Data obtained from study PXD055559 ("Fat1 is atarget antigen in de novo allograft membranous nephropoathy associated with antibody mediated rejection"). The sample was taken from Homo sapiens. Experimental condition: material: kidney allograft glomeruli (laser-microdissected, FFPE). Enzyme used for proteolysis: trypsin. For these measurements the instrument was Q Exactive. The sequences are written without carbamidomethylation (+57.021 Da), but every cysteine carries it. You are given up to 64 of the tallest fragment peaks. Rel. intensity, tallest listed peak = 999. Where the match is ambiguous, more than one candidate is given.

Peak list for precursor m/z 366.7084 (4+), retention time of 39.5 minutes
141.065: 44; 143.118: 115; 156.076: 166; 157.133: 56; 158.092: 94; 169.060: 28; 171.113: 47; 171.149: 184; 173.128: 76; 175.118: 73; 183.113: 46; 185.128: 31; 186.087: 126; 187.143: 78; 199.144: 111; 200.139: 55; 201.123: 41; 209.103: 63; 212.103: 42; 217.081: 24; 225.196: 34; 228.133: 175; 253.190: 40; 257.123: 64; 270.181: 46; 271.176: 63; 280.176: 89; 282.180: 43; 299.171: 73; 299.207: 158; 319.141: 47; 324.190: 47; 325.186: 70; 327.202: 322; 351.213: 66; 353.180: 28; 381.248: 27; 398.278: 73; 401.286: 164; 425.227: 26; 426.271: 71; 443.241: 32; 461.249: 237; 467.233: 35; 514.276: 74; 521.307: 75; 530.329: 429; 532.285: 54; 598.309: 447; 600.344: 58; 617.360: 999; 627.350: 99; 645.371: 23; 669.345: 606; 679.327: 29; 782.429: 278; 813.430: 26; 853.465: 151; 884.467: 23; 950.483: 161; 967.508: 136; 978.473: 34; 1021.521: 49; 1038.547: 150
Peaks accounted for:
int(VA-CO): 143.118
y1: 156.076
int(AL-CO): 157.133
int(AN-CO): 158.092
int(VA): 171.113
a2: 171.149
int(AL): 185.128
int(AN): 186.087
b2: 199.144
int(AH): 209.103
int(VAG): 228.133
int(ANA): 257.123
b3: 270.181
int(HK[+14.0157]): 280.176
int(NAL): 299.171
a4: 299.207
y2: 319.141
b4: 327.202
int(AHK[+14.0157]): 351.213
a5: 398.278
b5: 426.271
y3-H2O: 443.241
y3: 461.249
int(AHK[+14.0157]Y): 514.276
y4: 598.309
y5: 669.345
y6: 782.429
y7: 853.465
y8-NH3: 950.483
y8: 967.508
y9-NH3: 1021.521
y9: 1038.547
Putative IDs:
* VVAGVANALAHK[+14.0157]YH (0.90)
Modifications: methylation on K12; Monoisotopic mass: 1462.8045 Da; Cleavages seen: 12 of 13; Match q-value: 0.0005; Residues whose order the peaks leave open: none